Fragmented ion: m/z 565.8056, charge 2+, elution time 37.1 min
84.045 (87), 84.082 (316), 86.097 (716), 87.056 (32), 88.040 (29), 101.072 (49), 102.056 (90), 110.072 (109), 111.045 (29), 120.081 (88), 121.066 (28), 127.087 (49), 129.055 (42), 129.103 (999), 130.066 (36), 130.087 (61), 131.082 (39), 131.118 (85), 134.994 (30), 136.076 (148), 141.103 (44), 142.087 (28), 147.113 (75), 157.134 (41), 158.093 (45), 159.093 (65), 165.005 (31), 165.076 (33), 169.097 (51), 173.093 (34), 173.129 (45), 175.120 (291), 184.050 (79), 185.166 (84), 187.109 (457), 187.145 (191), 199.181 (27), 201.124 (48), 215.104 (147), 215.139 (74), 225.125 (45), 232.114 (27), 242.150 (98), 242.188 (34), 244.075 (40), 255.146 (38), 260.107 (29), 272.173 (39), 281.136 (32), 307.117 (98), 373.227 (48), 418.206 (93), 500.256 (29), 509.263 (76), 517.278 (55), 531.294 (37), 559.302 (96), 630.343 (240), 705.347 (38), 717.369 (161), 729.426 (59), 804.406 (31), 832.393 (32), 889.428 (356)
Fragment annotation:
* 84.045 = imm Q-NH3
* 86.097 = imm L/I
* 88.040 = imm D
* 101.072 = imm Q
* 158.093 = y1-NH3+
* 175.120 = y1+
* 225.125 = b2-NH3+
* 242.150 = b2+
* 418.206 = y4+
* 500.256 = y5-NH3+
* 509.263 = y9++
* 517.278 = y5+
* 729.426 = y7+
Possible identities:
1. IQC[Carbamidomethyl]VIVGADR, 0.99
Calculated mass: 1129.5914 Da | Precursor error: +4.7 ppm | Backbone bonds with an ion: 6 of 9 | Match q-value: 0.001 | Protein: Methylthioribose-1-phosphate isomerase (mtnA, A0A2C9CD35) | Organism: Kuenenia stuttgartiensis

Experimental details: The study covers Candidatus Kuenenia stuttgartensis and Candidatus Brocadia sapporoensis. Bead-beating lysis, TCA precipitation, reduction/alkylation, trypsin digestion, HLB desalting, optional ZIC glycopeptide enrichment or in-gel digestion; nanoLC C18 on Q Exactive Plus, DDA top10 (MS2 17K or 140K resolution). The sample: material: enrichment culture biomass. Proteins were digested with trypsin. For these spectra the fragmentation method was HCD.